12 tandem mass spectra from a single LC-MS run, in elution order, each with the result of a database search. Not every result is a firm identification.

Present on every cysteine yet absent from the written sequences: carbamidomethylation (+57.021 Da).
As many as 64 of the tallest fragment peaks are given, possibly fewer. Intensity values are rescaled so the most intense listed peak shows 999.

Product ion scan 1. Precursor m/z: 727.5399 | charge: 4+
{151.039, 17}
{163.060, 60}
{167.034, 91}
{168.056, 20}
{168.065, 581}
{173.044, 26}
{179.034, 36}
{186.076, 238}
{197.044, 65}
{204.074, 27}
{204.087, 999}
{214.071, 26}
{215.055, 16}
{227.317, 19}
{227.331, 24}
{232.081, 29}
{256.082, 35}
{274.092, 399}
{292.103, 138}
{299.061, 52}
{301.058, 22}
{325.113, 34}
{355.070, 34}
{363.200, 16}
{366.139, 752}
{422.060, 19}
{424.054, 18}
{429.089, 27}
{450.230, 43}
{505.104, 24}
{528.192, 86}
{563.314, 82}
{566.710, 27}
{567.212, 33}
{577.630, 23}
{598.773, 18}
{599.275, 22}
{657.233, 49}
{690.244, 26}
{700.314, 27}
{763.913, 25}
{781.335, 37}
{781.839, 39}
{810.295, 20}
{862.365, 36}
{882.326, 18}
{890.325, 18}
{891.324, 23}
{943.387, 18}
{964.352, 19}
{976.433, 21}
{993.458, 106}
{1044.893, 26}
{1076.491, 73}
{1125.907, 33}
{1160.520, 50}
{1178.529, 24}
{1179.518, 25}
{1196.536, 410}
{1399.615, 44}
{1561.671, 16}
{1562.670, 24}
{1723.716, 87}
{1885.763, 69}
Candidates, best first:
1) N[Glycan:HexNAc4Hex5NeuAc1]NSDISSTR [90%]
Modifications: an N-glycan of composition HexNAc4Hex5NeuAc1 on N1; Precursor mass error: +0.4 ppm; Share of listed intensity explained: 78%; Cleavages seen: 3 of 8; Measured neutral mass: 2906.130 Da
Peak annotations: 168.065 = HexNAc-2H2O oxonium, 186.076 = HexNAc-H2O oxonium, 204.087 = HexNAc oxonium, 274.092 = NeuAc-H2O oxonium, 292.103 = NeuAc oxonium, 363.200 = y3, 366.139 = HexHexNAc oxonium, 450.230 = y4, 528.192 = Hex2HexNAc oxonium, 563.314 = y5, 598.773 = Y1^2, 599.275 = Y1^2+i, 657.233 = HexHexNAcNeuAc oxonium, 700.314 = Y2^2, 781.335 = Y3^2, 781.839 = Y3^2+i, 862.365 = Y4^2, 943.387 = Y5^2, 993.458 = Y0, 1196.536 = Y1, 1399.615 = Y2, 1561.671 = Y3, 1562.670 = Y3+i, 1723.716 = Y4, 1885.763 = Y5

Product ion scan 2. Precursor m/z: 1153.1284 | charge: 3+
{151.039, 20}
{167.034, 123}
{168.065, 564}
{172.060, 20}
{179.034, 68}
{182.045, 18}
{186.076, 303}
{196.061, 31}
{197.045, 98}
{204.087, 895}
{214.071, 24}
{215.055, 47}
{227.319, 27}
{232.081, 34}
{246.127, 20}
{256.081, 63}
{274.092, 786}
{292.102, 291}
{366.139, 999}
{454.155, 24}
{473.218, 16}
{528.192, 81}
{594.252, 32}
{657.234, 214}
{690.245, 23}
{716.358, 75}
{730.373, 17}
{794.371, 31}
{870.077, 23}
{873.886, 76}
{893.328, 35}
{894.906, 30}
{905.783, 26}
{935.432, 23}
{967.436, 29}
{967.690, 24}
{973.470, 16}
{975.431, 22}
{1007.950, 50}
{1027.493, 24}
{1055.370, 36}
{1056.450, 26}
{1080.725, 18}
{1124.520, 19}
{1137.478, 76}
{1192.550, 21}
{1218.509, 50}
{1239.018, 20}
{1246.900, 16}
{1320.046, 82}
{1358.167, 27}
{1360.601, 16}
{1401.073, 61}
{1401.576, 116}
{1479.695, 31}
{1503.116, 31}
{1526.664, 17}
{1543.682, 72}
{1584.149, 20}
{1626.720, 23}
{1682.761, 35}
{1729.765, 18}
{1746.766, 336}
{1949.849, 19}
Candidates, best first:
1) CIQAN[Glycan:HexNAc4Hex5NeuAc1]YSLM[Oxidation]ENGK [90%]
Modifications: an N-glycan of composition HexNAc4Hex5NeuAc1 on N5 and oxidation on M9; Precursor mass error: +1.6 ppm; Share of listed intensity explained: 76%; Cleavages seen: 3 of 12; Measured neutral mass: 3456.363 Da
Peak annotations: 168.065 = HexNAc-2H2O oxonium, 186.076 = HexNAc-H2O oxonium, 204.087 = HexNAc oxonium, 246.127 = a2, 274.092 = NeuAc-H2O oxonium, 292.102 = NeuAc oxonium, 366.139 = HexHexNAc oxonium, 473.218 = b4, 528.192 = Hex2HexNAc oxonium, 594.252 = y5, 657.234 = HexHexNAcNeuAc oxonium, 730.373 = y7-CH4SO, 794.371 = y7, 873.886 = Y1^2, 975.431 = Y2^2, 1056.450 = Y3^2, 1124.520 = y10-H2O, 1137.478 = Y4^2, 1218.509 = Y5^2, 1543.682 = Y0, 1746.766 = Y1, 1949.849 = Y2

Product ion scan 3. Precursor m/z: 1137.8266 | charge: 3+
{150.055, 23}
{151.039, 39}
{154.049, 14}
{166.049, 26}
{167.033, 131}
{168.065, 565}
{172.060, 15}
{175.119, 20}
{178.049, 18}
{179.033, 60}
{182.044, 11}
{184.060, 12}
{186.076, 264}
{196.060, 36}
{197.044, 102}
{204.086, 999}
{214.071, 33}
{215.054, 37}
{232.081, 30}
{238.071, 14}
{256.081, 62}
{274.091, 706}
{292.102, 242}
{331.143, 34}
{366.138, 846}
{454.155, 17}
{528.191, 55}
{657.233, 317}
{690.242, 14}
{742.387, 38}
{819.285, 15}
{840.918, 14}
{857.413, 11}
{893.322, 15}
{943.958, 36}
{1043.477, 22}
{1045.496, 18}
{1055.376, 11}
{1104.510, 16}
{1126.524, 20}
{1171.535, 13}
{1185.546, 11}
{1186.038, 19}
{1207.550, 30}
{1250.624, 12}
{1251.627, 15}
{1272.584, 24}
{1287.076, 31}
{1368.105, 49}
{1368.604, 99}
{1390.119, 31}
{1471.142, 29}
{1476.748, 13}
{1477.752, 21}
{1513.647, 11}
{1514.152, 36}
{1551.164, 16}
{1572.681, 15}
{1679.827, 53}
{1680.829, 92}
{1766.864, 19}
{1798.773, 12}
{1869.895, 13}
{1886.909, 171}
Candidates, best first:
1) LANLTQGEDQYYLR with an N-glycan of about 1728 Da, composition not settled [90%]
Measured neutral mass: 3410.458 Da
Peak annotations: 168.065 = HexNAc-2H2O oxonium, 175.119 = y1, 186.076 = HexNAc-H2O oxonium, 204.086 = HexNAc oxonium, 366.138 = HexHexNAc oxonium, 528.191 = Hex2HexNAc oxonium, 742.387 = y5, 857.413 = y6, 943.958 = Y1^2, 1043.477 = y8, 1045.496 = Y2^2, 1126.524 = Y3^2, 1171.535 = y9, 1207.550 = Y4^2, 1272.584 = y10, 1886.909 = Y1

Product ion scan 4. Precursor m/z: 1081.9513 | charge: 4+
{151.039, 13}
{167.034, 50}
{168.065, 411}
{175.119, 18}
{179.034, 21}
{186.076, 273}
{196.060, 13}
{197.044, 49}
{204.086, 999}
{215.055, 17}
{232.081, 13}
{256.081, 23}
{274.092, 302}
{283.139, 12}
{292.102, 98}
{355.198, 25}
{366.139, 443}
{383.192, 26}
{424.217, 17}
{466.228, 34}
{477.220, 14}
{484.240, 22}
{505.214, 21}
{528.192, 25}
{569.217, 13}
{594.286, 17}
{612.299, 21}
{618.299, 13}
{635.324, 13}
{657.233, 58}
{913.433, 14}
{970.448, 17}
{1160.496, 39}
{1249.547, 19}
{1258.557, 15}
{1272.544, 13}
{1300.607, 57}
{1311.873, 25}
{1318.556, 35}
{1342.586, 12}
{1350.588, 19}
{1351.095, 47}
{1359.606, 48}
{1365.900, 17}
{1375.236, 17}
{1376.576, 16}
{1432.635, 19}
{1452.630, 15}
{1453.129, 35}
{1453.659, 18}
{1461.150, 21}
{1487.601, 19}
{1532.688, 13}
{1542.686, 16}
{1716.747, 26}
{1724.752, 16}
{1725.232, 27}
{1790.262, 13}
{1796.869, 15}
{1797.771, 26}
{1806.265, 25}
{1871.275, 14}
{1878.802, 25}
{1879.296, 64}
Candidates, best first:
1) QQQHLFGSNVTDCSGNFCLFR plus an N-glycan near 1810 Da; its composition is open [90%]
Measured neutral mass: 4323.776 Da
Peak annotations: 168.065 = HexNAc-2H2O oxonium, 175.119 = y1, 186.076 = HexNAc-H2O oxonium, 204.086 = HexNAc oxonium, 366.139 = HexHexNAc oxonium, 505.214 = b4-NH3, 528.192 = Hex2HexNAc oxonium, 612.299 = b11-NH3^2, 618.299 = b5-NH3, 635.324 = b5, 913.433 = y7, 1160.496 = y9, 1359.606 = Y1^2, 1376.576 = y11, 1432.635 = Y1+Fuc^2, 1461.150 = Y2^2

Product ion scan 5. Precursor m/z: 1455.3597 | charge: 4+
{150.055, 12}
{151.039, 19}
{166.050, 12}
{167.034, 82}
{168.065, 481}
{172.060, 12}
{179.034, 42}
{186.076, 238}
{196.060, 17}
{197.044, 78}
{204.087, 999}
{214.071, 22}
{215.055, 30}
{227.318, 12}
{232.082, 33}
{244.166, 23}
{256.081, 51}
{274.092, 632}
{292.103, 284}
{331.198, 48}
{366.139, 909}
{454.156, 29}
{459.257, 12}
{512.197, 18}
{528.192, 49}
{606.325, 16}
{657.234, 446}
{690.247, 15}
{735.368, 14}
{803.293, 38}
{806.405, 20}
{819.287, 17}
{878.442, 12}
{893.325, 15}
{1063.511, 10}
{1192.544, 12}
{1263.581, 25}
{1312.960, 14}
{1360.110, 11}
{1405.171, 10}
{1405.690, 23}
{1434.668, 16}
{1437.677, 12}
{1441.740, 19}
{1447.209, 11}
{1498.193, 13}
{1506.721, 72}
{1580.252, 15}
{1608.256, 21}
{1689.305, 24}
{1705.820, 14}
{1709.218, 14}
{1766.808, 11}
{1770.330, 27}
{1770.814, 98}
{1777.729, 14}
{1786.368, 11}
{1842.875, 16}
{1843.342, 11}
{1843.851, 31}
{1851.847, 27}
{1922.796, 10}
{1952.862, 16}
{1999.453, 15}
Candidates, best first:
1) LPTQN[Glycan:HexNAc5Hex6Fuc1NeuAc3]ITFQTESSVAEQEAEFQSPK via the M+2 peak [90%]
Modifications: an N-glycan of composition HexNAc5Hex6Fuc1NeuAc3 on N5; Share of listed intensity explained: 81%; Cleavages seen: 10 of 24; Measured neutral mass: 5817.410 Da (M+2 peak)
Peak annotations: 168.065 = HexNAc-2H2O oxonium, 186.076 = HexNAc-H2O oxonium, 204.087 = HexNAc oxonium, 244.166 = y2, 274.092 = NeuAc-H2O oxonium, 292.103 = NeuAc oxonium, 331.198 = y3, 366.139 = HexHexNAc oxonium, 459.257 = y4, 512.197 = HexHexNAcFuc oxonium, 528.192 = Hex2HexNAc oxonium, 606.325 = y5, 657.234 = HexHexNAcNeuAc oxonium, 735.368 = y6, 806.405 = y7, 1063.511 = y9, 1192.544 = y10, 1263.581 = y11, 1405.171 = Y0^2, 1506.721 = Y1^2, 1608.256 = Y2^2, 1766.808 = y16

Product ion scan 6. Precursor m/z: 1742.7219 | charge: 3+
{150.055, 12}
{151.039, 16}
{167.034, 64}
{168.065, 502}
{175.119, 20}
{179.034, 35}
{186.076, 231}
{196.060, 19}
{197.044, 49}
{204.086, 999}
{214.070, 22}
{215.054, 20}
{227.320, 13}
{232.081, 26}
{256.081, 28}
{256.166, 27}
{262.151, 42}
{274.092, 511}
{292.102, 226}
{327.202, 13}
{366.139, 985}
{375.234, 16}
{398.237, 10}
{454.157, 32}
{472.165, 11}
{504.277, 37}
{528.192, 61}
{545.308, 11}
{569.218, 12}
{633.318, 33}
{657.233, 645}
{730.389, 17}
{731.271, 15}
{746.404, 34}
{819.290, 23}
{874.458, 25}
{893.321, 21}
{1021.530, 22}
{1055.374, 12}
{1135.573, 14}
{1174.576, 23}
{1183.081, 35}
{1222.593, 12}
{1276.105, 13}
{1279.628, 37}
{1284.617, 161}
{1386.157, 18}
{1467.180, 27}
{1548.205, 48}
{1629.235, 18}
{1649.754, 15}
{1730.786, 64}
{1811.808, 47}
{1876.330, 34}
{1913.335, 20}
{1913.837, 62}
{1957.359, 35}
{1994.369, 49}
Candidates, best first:
1) AALAAFNAQNN[Glycan:HexNAc5Hex6NeuAc3]GSNFQLEEISR [90%]
Modifications: an N-glycan of composition HexNAc5Hex6NeuAc3 on N11; Precursor mass error: -0.4 ppm; Share of listed intensity explained: 86%; Cleavages seen: 16 of 21; Measured neutral mass: 5225.144 Da
Peak annotations: 168.065 = HexNAc-2H2O oxonium, 175.119 = y1, 186.076 = HexNAc-H2O oxonium, 204.086 = HexNAc oxonium, 256.166 = b3, 262.151 = y2, 274.092 = NeuAc-H2O oxonium, 292.102 = NeuAc oxonium, 327.202 = b4, 366.139 = HexHexNAc oxonium, 375.234 = y3, 398.237 = b5, 504.277 = y4, 528.192 = Hex2HexNAc oxonium, 545.308 = b6, 633.318 = y5, 657.233 = HexHexNAcNeuAc oxonium, 730.389 = b8, 746.404 = y6, 874.458 = y7, 1021.530 = y8, 1135.573 = y9, 1183.081 = Y0^2, 1222.593 = y10, 1279.628 = y11, 1284.617 = Y1^2, 1386.157 = Y2^2, 1467.180 = Y3^2, 1548.205 = Y4^2, 1629.235 = Y5^2

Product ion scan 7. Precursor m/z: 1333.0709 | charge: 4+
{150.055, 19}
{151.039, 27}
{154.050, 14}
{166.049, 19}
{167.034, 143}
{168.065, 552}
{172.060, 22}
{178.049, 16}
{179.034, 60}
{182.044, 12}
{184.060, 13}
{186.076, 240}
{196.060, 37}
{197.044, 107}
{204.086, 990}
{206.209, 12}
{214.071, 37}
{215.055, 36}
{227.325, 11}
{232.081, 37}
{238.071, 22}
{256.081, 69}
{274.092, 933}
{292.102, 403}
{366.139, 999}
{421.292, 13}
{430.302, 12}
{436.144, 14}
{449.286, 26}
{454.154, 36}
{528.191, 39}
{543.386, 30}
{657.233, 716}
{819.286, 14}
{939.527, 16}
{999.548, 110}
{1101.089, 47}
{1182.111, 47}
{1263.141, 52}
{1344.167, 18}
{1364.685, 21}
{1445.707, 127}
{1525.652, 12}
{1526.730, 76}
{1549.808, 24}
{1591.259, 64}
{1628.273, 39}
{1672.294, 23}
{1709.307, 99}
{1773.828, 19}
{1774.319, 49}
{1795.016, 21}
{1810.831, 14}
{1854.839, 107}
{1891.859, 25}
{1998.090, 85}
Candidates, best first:
1) VVLHPNYSQVDIGLIK, glycosylated (about 3534 Da of glycan, composition uncertain) [90%]
Measured neutral mass: 5328.254 Da
Peak annotations: 168.065 = HexNAc-2H2O oxonium, 186.076 = HexNAc-H2O oxonium, 204.086 = HexNAc oxonium, 274.092 = NeuAc-H2O oxonium, 292.102 = NeuAc oxonium, 366.139 = HexHexNAc oxonium, 421.292 = a4, 430.302 = y4, 449.286 = b4, 528.191 = Hex2HexNAc oxonium, 543.386 = y5, 657.233 = HexHexNAcNeuAc oxonium, 999.548 = Y1^2, 1101.089 = Y2^2, 1182.111 = Y3^2, 1263.141 = Y4^2, 1344.167 = Y5^2, 1795.016 = Y0, 1998.090 = Y1

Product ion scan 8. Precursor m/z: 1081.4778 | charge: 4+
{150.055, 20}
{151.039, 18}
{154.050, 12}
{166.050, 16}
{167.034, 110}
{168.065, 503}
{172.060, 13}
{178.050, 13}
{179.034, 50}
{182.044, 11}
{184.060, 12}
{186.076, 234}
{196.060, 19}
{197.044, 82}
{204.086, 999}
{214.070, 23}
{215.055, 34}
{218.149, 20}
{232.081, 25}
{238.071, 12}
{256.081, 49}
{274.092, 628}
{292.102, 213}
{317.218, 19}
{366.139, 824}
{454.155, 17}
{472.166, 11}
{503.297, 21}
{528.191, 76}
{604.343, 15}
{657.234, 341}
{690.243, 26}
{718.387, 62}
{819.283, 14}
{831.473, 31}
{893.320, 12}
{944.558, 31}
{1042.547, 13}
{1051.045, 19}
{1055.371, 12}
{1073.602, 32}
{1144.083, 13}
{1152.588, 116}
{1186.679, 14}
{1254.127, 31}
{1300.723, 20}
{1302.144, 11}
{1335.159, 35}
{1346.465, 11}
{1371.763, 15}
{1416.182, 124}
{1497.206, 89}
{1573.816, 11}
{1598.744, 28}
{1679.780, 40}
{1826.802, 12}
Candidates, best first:
1) VLSNNSDANLELINTWVAK carrying about 2222 Da of N-glycan of unsettled composition [90%]
Measured neutral mass: 4321.882 Da
Peak annotations: 168.065 = HexNAc-2H2O oxonium, 186.076 = HexNAc-H2O oxonium, 204.086 = HexNAc oxonium, 218.149 = y2, 274.092 = NeuAc-H2O oxonium, 292.102 = NeuAc oxonium, 317.218 = y3, 366.139 = HexHexNAc oxonium, 503.297 = y4, 528.191 = Hex2HexNAc oxonium, 604.343 = y5, 657.234 = HexHexNAcNeuAc oxonium, 718.387 = y6, 831.473 = y7, 944.558 = y8, 1051.045 = Y0^2, 1073.602 = y9, 1152.588 = Y1^2, 1186.679 = y10, 1254.127 = Y2^2, 1300.723 = y11, 1335.159 = Y3^2, 1371.763 = y12, 1416.182 = Y4^2, 1497.206 = Y5^2, 1573.816 = y14

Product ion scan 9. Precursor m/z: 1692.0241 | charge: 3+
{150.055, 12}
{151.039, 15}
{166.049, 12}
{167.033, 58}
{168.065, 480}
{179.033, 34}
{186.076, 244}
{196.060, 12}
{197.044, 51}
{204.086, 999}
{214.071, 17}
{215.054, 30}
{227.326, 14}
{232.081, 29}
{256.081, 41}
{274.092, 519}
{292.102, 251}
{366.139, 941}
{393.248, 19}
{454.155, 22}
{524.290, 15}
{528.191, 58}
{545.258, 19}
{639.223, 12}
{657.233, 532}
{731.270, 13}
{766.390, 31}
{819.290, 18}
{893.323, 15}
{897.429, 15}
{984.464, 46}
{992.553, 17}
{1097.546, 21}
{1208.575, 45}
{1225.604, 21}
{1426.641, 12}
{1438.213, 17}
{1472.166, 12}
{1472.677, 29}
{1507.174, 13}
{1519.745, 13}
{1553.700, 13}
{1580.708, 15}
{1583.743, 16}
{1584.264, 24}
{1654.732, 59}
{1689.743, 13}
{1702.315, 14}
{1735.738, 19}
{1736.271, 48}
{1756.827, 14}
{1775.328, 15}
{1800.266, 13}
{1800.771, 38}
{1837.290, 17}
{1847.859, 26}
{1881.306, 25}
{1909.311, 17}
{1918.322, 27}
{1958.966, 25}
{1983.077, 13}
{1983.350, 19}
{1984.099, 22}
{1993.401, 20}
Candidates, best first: no reliable match
Measured neutral mass: 5073.050 Da

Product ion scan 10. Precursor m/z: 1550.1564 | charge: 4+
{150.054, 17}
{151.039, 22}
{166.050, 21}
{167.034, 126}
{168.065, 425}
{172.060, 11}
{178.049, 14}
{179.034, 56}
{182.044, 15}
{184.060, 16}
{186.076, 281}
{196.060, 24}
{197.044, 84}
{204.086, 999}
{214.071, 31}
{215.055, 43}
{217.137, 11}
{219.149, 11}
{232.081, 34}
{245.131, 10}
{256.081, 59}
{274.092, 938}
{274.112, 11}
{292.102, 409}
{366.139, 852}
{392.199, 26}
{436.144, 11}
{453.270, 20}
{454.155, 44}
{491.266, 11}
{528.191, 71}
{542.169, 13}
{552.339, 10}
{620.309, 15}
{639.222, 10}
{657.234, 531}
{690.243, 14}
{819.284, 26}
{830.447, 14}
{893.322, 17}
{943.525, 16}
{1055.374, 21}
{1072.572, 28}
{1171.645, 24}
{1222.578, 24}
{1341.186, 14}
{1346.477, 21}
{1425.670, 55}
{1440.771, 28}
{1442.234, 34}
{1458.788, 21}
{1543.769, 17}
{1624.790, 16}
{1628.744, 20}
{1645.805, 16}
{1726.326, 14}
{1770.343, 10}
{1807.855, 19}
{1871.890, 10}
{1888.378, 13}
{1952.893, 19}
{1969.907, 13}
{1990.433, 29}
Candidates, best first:
1) MLFVEPILEVSSLPTTN[Glycan:HexNAc6Hex7NeuAc4]STTNSATK [90%]
Modifications: an N-glycan of composition HexNAc6Hex7NeuAc4 on N17; Precursor mass error: +0.2 ppm; Share of listed intensity explained: 83%; Cleavages seen: 9 of 24; Measured neutral mass: 6196.596 Da
Peak annotations: 168.065 = HexNAc-2H2O oxonium, 186.076 = HexNAc-H2O oxonium, 204.086 = HexNAc oxonium, 217.137 = a2, 245.131 = b2, 274.092 = NeuAc-H2O oxonium, 292.102 = NeuAc oxonium, 366.139 = HexHexNAc oxonium, 392.199 = b3, 453.270 = internal-EPIL, 491.266 = b4, 528.191 = Hex2HexNAc oxonium, 552.339 = internal-PILEV, 620.309 = b5, 657.234 = HexHexNAcNeuAc oxonium, 830.447 = b7, 943.525 = b8, 1072.572 = b9, 1171.645 = b10, 1222.578 = y12, 1440.771 = b13-H2O, 1442.234 = Y1^2, 1458.788 = b13, 1543.769 = Y2^2, 1624.790 = Y3^2

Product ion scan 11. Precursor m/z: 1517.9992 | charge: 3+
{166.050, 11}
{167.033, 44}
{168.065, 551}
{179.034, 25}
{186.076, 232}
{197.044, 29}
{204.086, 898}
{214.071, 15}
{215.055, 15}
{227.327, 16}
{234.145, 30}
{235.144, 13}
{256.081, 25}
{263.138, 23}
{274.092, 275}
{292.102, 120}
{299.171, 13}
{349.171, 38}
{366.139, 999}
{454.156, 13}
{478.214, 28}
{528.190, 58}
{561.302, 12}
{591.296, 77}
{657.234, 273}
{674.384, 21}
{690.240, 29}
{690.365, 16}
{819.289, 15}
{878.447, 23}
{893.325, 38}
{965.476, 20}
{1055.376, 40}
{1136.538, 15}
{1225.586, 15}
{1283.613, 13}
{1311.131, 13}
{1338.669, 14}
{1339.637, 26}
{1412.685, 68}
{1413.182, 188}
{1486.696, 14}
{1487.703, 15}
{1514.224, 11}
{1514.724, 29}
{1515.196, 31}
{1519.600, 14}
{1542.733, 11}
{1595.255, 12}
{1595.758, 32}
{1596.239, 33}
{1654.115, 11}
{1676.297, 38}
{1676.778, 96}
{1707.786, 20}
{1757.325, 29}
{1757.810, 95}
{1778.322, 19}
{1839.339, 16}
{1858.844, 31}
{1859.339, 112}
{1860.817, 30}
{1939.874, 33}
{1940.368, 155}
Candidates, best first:
1) VYLQGLIDCYLFGNSSTVLEDSK carrying about 1931 Da of N-glycan of unsettled composition [90%]
Measured neutral mass: 4550.976 Da
Peak annotations: 168.065 = HexNAc-2H2O oxonium, 186.076 = HexNAc-H2O oxonium, 204.086 = HexNAc oxonium, 234.145 = y2, 235.144 = a2, 263.138 = b2, 299.171 = internal-LQG, 349.171 = y3, 366.139 = HexHexNAc oxonium, 478.214 = y4, 528.190 = Hex2HexNAc oxonium, 561.302 = b5, 591.296 = y5, 674.384 = b6, 690.365 = y6, 878.447 = y8, 965.476 = y9, 1136.538 = y11, 1225.586 = b10, 1283.613 = y12, 1311.131 = Y0^2, 1338.669 = b11, 1412.685 = Y1^2, 1413.182 = Y1^2+i, 1514.224 = Y2^2, 1514.724 = Y2^2+i, 1542.733 = y14-NH3, 1595.255 = Y3^2, 1595.758 = Y3^2+i

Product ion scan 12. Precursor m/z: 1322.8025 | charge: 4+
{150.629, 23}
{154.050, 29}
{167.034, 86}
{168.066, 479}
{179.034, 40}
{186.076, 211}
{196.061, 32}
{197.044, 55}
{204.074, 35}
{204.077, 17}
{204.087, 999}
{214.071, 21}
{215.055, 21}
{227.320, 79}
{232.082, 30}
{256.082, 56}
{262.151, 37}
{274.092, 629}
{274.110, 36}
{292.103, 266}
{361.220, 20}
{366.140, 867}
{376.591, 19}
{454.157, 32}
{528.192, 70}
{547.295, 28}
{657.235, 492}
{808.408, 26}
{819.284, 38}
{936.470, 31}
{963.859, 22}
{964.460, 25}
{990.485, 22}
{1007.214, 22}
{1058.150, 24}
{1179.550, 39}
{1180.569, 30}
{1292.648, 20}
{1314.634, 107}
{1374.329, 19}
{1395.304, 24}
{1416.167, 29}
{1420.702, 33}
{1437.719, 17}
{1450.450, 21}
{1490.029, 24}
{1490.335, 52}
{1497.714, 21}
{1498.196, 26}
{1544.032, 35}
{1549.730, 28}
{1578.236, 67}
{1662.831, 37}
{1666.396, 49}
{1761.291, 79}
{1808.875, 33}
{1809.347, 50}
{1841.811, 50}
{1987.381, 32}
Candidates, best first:
1) M[Oxidation]LN[Glycan:HexNAc5Hex6NeuAc3]TSSLLEQLNEQFNWVSR via the M+2 peak [90%]
Modifications: oxidation on M1 and an N-glycan of composition HexNAc5Hex6NeuAc3 on N3; Share of listed intensity explained: 77%; Cleavages seen: 10 of 19; Measured neutral mass: 5287.181 Da (M+2 peak)
Peak annotations: 168.066 = HexNAc-2H2O oxonium, 186.076 = HexNAc-H2O oxonium, 204.087 = HexNAc oxonium, 262.151 = y2, 274.092 = NeuAc-H2O oxonium, 292.103 = NeuAc oxonium, 361.220 = y3, 366.140 = HexHexNAc oxonium, 528.192 = Hex2HexNAc oxonium, 547.295 = y4, 657.235 = HexHexNAcNeuAc oxonium, 808.408 = y6, 936.470 = y7, 1179.550 = y9, 1292.648 = y10, 1314.634 = Y1^2, 1416.167 = Y2^2, 1420.702 = y11, 1549.730 = y12, 1578.236 = Y4^2, 1662.831 = y13

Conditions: Sample details: material: plasma. Protease: trypsin. Note that fragmentation was by HCD.